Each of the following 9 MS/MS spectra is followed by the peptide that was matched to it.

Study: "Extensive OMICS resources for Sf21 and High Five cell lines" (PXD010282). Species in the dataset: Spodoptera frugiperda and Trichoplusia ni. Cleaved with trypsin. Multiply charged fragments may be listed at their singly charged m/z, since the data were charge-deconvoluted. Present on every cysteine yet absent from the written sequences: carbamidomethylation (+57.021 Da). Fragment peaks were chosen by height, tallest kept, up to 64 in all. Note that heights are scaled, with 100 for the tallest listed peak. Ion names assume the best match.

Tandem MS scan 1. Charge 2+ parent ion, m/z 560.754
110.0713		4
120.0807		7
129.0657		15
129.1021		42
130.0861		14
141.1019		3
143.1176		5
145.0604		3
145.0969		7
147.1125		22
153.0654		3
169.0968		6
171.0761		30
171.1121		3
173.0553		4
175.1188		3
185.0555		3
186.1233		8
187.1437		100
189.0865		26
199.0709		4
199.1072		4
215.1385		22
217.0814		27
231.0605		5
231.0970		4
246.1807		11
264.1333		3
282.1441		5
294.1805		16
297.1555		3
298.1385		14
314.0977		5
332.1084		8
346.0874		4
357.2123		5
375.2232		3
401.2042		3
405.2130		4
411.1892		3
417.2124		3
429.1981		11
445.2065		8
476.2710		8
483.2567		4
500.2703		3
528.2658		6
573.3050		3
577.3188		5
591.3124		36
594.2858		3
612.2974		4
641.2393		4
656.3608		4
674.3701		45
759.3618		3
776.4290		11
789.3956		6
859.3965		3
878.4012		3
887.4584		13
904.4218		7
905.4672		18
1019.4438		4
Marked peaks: 129.1021 = y1-H2O+, 130.0861 = y1-NH3+, 147.1125 = y1+, 189.0865 = a2+, 199.0709 = b2-H2O+, 217.0814 = b2+, 246.1807 = y2+, 314.0977 = b3-H2O+, 332.1084 = b3+, 346.0874 = int DDD, 357.2123 = y3-H2O+, 375.2232 = y3+, 429.1981 = int PTTE, 476.2710 = y4+, 528.2658 = int PTTEV, 577.3188 = y5+, 656.3608 = y6-H2O+, 674.3701 = y6+, 789.3956 = y7+, 904.4218 = y8+, 1019.4438 = y9+
Likeliest peptide: TDDDPTTEVK
P(correct): 0.99
Bond coverage: 9 of 9; Neutral mass: 1119.493 Da

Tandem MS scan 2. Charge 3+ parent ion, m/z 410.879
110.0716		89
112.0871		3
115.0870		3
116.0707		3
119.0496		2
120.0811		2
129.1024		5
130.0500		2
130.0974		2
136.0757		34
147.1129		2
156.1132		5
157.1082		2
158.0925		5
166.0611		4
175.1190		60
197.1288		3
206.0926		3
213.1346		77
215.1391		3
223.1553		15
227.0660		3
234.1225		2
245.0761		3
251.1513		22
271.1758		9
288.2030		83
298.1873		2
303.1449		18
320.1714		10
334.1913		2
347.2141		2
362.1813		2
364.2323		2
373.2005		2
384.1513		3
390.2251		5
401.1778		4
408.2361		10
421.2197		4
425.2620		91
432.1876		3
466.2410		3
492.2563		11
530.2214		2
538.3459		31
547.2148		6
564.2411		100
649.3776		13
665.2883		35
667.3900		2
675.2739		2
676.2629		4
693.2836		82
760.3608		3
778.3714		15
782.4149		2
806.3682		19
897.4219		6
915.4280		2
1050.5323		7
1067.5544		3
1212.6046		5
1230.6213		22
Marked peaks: 110.0716 = immonium H, 112.0871 = immonium R-NH3, 136.0757 = immonium Y, 157.1082 = y1-H2O+, 158.0925 = y1-NH3+, 175.1190 = y1+, 213.1346 = y3++, 223.1553 = int LH-CO, 227.0660 = int ED-H2O, 245.0761 = int ED, 251.1513 = int LH, 271.1758 = y2-NH3+, 288.2030 = y2+, 303.1449 = b2-NH3+, 320.1714 = b2+, 364.2323 = int LHI, 401.1778 = int RED, 408.2361 = y3-NH3+, 421.2197 = a3+, 425.2620 = y3+, 432.1876 = b3-NH3+, 530.2214 = int REDE, 538.3459 = y4+, 547.2148 = b4-NH3+, 564.2411 = b4+, 649.3776 = y5-H2O+, 665.2883 = a5+, 667.3900 = y5+, 675.2739 = b5-H2O+, 676.2629 = b5-NH3+, 693.2836 = b5+, 778.3714 = a6+, 782.4149 = y6+, 806.3682 = b6+, 1050.5323 = y8-NH3+, 1067.5544 = y8+, 1230.6213 = precursor+
Likeliest peptide: YREDELHIR
P(correct): 0.99
Bond coverage: 8 of 8; Protein's organism: Spodoptera frugiperda; Neutral mass: 1229.615 Da

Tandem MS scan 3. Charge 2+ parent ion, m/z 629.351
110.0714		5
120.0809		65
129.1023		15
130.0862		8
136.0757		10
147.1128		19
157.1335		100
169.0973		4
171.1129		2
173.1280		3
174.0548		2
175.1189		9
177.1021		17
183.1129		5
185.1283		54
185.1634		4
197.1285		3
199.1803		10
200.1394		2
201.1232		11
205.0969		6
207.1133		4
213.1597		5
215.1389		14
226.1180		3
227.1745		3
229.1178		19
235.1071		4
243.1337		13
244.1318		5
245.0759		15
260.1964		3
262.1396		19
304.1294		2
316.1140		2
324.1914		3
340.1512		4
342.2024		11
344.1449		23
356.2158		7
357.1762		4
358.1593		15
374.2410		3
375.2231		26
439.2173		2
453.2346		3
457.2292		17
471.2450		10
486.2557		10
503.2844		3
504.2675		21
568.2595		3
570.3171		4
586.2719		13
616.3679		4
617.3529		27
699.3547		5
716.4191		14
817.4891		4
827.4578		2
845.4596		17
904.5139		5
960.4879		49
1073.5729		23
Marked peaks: 129.1023 = y1-H2O+, 130.0862 = y1-NH3+, 147.1128 = y1+, 157.1335 = a2+, 185.1283 = b2+, 185.1634 = int VL-CO, 199.1803 = int LI-CO, 201.1232 = int ID-CO, 213.1597 = int VL, 215.1389 = int LE-CO, 227.1745 = int LI, 229.1178 = int ID, 243.1337 = int LE, 244.1318 = y2-H2O+, 245.0759 = int DE, 262.1396 = y2+, 340.1512 = int IDE-H2O, 342.2024 = int LID, 344.1449 = int DEV, 356.2158 = int LEL, 358.1593 = int IDE, 375.2231 = y3+, 457.2292 = int IDEV, 471.2450 = int LIDE, 486.2557 = y4-H2O+, 504.2675 = y4+, 617.3529 = y5+, 716.4191 = y6+, 827.4578 = y7-H2O+, 845.4596 = y7+, 960.4879 = y8+, 1073.5729 = y9+
Likeliest peptide: ALIDEVLELDK
P(correct): 0.99
Bond coverage: 9 of 10; Protein's organism: Spodoptera frugiperda; Neutral mass: 1256.687 Da

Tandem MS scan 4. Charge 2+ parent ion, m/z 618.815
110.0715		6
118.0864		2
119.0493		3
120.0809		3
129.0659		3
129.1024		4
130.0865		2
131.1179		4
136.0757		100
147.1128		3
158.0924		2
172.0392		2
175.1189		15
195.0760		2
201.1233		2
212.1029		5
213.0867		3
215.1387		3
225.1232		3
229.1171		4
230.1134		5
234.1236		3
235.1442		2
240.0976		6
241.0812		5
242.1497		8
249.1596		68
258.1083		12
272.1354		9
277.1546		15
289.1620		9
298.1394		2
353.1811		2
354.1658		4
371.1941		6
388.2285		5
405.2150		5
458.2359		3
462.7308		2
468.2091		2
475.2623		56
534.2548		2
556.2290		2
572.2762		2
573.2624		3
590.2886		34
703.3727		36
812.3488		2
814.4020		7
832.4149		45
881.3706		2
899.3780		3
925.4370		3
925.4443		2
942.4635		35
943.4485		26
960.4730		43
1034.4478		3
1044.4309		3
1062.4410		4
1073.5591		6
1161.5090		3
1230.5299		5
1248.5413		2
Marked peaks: 136.0757 = immonium Y, 158.0924 = y1-NH3+, 175.1189 = y1+, 201.1233 = int LD-CO, 229.1171 = int LD, 230.1134 = int QE-CO, 240.0976 = int QE-H2O, 242.1497 = int LQ, 249.1596 = a2+, 258.1083 = int QE, 272.1354 = y2-NH3+, 277.1546 = b2+, 289.1620 = y2+, 353.1811 = int LQE-H2O, 371.1941 = int LQE, 388.2285 = y3+, 405.2150 = b3+, 458.2359 = y4-NH3+, 475.2623 = y4+, 534.2548 = b4+, 572.2762 = y5-H2O+, 573.2624 = y5-NH3+, 590.2886 = y5+, 703.3727 = y6+, 814.4020 = y7-H2O+, 832.4149 = y7+, 942.4635 = y8-H2O+, 943.4485 = y8-NH3+, 960.4730 = y8+, 1073.5591 = y9+
Likeliest peptide: YLQELDSVNR
P(correct): 0.99
Bond coverage: 9 of 9; Neutral mass: 1235.615 Da

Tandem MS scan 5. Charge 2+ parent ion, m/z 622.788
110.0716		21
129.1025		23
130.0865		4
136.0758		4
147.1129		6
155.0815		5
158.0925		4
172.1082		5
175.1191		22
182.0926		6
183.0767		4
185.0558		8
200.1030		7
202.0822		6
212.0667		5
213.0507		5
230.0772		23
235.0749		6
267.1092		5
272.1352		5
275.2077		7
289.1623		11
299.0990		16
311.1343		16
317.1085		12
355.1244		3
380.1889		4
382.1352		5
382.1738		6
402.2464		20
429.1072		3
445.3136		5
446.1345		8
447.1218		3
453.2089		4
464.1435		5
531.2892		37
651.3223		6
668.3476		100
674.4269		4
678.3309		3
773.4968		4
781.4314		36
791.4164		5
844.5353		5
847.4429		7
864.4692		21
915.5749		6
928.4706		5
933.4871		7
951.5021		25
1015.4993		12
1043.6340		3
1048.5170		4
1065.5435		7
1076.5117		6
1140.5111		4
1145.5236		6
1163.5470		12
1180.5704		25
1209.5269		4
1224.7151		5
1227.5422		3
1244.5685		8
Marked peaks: 110.0716 = immonium H, 158.0925 = y1-NH3+, 175.1191 = y1+, 202.0822 = a2+, 212.0667 = b2-H2O+, 213.0507 = b2-NH3+, 230.0772 = b2+, 235.0749 = int SM(+15.99), 267.1092 = int HE, 272.1352 = y2-NH3+, 289.1623 = y2+, 299.0990 = b3-H2O+, 317.1085 = b3+, 402.2464 = y3+, 446.1345 = b4-H2O+, 447.1218 = b4-NH3+, 464.1435 = b4+, 531.2892 = y4+, 651.3223 = y5-NH3+, 668.3476 = y5+, 781.4314 = y6+, 864.4692 = y7-CH4SO+, 928.4706 = y7+, 951.5021 = y8-CH4SO+, 1015.4993 = y8+, 1065.5435 = y9-CH4SO+, 1244.5685 = precursor+
Likeliest peptide: DNSM(+15.99)IHELNR
P(correct): 0.99
Bond coverage: 8 of 9; Neutral mass: 1243.561 Da

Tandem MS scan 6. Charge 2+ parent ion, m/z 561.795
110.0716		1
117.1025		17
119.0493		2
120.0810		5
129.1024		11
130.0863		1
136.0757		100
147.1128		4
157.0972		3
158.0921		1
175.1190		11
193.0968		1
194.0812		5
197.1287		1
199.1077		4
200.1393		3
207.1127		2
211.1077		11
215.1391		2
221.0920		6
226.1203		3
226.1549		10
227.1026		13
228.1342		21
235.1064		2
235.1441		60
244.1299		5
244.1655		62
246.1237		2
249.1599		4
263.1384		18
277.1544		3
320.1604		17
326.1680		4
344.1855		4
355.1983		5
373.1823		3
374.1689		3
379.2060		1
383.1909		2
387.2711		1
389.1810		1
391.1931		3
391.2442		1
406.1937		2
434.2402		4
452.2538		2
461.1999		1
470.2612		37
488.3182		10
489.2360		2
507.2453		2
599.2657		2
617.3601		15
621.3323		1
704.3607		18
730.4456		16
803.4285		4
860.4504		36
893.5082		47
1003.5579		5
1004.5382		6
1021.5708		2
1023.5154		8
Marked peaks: 120.0810 = immonium F, 129.1024 = y1-H2O+, 130.0863 = y1-NH3+, 136.0757 = immonium Y, 147.1128 = y1+, 157.0972 = int GV, 193.0968 = int YG-CO, 199.1077 = int PE-CO, 207.1127 = int SF-CO, 221.0920 = int YG, 226.1203 = int GVS-H2O, 226.1549 = y2-H2O+, 227.1026 = int PE, 235.1064 = int SF, 235.1441 = a2+, 244.1299 = int GVS, 244.1655 = y2+, 263.1384 = b2+, 320.1604 = b3+, 355.1983 = y3-H2O+, 374.1689 = int FPE, 452.2538 = y4-H2O+, 461.1999 = int SFPE, 470.2612 = y4+, 704.3607 = y6+, 803.4285 = y7+, 860.4504 = y8+, 1023.5154 = y9+
Likeliest peptide: VYGVSFPEPK
P(correct): 0.99
Bond coverage: 7 of 9; Neutral mass: 1121.575 Da

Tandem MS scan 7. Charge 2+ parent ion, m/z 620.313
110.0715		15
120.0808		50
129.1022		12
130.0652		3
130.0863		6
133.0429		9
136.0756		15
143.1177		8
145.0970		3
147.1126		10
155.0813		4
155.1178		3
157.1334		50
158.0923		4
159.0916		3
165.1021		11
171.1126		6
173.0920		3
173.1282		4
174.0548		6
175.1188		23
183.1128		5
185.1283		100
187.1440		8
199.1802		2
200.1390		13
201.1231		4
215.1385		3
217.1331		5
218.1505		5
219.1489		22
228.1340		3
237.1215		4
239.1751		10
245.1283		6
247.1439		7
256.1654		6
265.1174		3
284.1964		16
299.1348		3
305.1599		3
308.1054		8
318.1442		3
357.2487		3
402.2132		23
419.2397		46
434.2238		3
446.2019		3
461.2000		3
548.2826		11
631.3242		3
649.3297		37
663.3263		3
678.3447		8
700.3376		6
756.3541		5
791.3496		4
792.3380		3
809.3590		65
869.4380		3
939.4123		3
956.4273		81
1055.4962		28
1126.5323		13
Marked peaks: 120.0808 = immonium F, 133.0429 = immonium C(cam), 143.1177 = int AV-CO, 157.1334 = a2+, 158.0923 = y1-NH3+, 171.1126 = int AV, 175.1188 = y1+, 185.1283 = b2+, 217.1331 = int PF-CO, 219.1489 = int VF-CO, 245.1283 = int PF, 247.1439 = int VF, 284.1964 = b3+, 305.1599 = y2-NH3+, 308.1054 = int FC, 402.2132 = y3-NH3+, 419.2397 = y3+, 548.2826 = y4+, 631.3242 = y5-H2O+, 649.3297 = y5+, 791.3496 = y6-H2O+, 792.3380 = y6-NH3+, 809.3590 = y6+, 956.4273 = y7+, 1055.4962 = y8+, 1126.5323 = y9+
Likeliest peptide: LAVFCTEPFR
P(correct): 0.99
Bond coverage: 8 of 9; Neutral mass: 1238.611 Da

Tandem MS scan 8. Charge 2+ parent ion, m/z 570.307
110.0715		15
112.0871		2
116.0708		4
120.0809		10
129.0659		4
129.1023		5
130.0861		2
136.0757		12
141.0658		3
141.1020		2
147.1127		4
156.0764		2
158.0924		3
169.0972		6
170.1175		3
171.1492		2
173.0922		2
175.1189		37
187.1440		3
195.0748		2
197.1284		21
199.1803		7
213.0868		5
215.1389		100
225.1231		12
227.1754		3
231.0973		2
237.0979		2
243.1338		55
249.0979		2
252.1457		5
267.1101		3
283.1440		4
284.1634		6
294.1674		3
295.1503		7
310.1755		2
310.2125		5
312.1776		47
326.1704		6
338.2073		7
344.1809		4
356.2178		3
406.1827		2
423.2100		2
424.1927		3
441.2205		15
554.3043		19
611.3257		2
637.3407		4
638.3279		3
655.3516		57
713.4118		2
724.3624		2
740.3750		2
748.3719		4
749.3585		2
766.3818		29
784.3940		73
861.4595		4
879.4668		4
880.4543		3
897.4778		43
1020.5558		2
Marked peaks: 110.0715 = immonium H, 112.0871 = immonium R-NH3, 158.0924 = y1-NH3+, 175.1189 = y1+, 199.1803 = int LI-CO, 213.0868 = int ET-H2O, 215.1389 = a2+, 225.1231 = b2-H2O+, 227.1754 = int LI, 231.0973 = int ET, 243.1338 = b2+, 249.0979 = int EH-H2O, 267.1101 = int EH, 294.1674 = y2-H2O+, 295.1503 = y2-NH3+, 312.1776 = y2+, 326.1704 = int IET-H2O, 338.2073 = b3-H2O+, 344.1809 = int IET, 356.2178 = b3+, 423.2100 = y3-H2O+, 424.1927 = y3-NH3+, 441.2205 = y3+, 554.3043 = y4+, 637.3407 = y5-H2O+, 638.3279 = y5-NH3+, 655.3516 = y5+, 766.3818 = y6-H2O+, 784.3940 = y6+, 879.4668 = y7-H2O+, 880.4543 = y7-NH3+, 897.4778 = y7+
Likeliest peptide: ELIETLEHR
P(correct): 0.99
Bond coverage: 7 of 8; Neutral mass: 1138.599 Da

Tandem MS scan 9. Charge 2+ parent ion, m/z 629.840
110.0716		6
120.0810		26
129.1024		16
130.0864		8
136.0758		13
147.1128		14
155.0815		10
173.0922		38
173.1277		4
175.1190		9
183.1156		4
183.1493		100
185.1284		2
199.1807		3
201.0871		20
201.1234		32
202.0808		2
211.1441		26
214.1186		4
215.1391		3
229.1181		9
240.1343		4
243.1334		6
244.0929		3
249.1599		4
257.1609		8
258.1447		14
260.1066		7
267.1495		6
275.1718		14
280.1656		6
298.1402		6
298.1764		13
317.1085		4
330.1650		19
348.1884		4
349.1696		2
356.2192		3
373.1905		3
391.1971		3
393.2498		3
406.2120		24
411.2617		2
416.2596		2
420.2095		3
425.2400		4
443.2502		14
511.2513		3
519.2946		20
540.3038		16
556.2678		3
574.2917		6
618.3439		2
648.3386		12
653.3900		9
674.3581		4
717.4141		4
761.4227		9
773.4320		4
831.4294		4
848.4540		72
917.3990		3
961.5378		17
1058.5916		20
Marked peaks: 129.1024 = y1-H2O+, 130.0864 = y1-NH3+, 147.1128 = y1+, 173.0922 = a2+, 201.0871 = b2+, 257.1609 = y2-H2O+, 258.1447 = y2-NH3+, 275.1718 = y2+, 280.1656 = int PIS-H2O, 298.1402 = b3+, 298.1764 = int PIS, 330.1650 = int SLE, 356.2192 = int LEI, 373.1905 = int IMQ, 406.2120 = y3+, 411.2617 = int PISL, 443.2502 = int ISLE, 519.2946 = y4+, 540.3038 = int PISLE, 648.3386 = y5+, 653.3900 = int PISLEI, 761.4227 = y6+, 831.4294 = y7-NH3+, 848.4540 = y7+, 961.5378 = y8+, 1058.5916 = y9+
Likeliest peptide: AEPISLEIMQK
P(correct): 0.99
Bond coverage: 9 of 10; Protein's organism: Spodoptera frugiperda; Neutral mass: 1257.665 Da